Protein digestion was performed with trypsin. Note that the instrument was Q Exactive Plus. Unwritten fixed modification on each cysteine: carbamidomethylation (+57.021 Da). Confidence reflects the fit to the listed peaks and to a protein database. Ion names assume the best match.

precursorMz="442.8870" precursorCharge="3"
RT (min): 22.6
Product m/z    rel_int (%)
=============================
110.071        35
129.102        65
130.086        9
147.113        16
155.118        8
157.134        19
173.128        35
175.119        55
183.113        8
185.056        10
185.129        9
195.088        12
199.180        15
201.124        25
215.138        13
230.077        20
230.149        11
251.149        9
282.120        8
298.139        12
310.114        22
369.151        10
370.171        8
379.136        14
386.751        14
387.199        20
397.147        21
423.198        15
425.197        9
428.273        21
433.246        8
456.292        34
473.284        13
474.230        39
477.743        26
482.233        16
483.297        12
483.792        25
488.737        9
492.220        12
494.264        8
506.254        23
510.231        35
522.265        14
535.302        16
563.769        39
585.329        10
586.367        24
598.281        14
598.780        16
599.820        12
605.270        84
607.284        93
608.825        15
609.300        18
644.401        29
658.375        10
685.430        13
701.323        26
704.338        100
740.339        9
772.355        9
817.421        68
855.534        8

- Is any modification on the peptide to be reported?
  Yes, record deamidation on N3.

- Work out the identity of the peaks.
  m/z 175.119: y(1) +R
m/z 387.199: y(3) +PD
m/z 474.230: y(4) +S
m/z 605.270: y(5) +M
m/z 704.338: y(6) +V
m/z 817.421: y(7) +L
m/z 477.743: y(8) 2+ +H
m/z 506.254: y(9) 2+ +G
m/z 563.769: y(10) 2+ +N[Deamidated]
m/z 607.284: y(11) 2+ +S
m/z 201.124: b(2) +LS
m/z 510.231: b(5) +N[Deamidated]GH
m/z 370.171: y(3)-NH3
m/z 598.281: y(11)-H2O 2+
m/z 183.113: b(2)-H2O
m/z 298.139: b(3)-H2O
m/z 492.220: b(5)-H2O
m/z 173.128: a(2)
m/z 482.233: a(5)
m/z 195.088: int. GH
m/z 251.149: int. HL
m/z 310.114: int. N[Deamidated]GH
m/z 397.147: int. SN[Deamidated]GH
m/z 423.198: int. N[Deamidated]GHL
m/z 110.071: H immonium
m/z 598.780: y(11)-H2O 2+ 13C

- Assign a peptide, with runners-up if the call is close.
  LSN[Deamidated]GHLVMSPDR (confidence 99%)

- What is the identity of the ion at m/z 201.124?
  The signal at m/z 201.124 is annotated b(2): the first 2 residues (LS), charge 1+.

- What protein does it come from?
  UTP--glucose-1-phosphate uridylyltransferase (NEZAVI_LOCUS11781, A0A9P0HIG0), residues 427 to 438.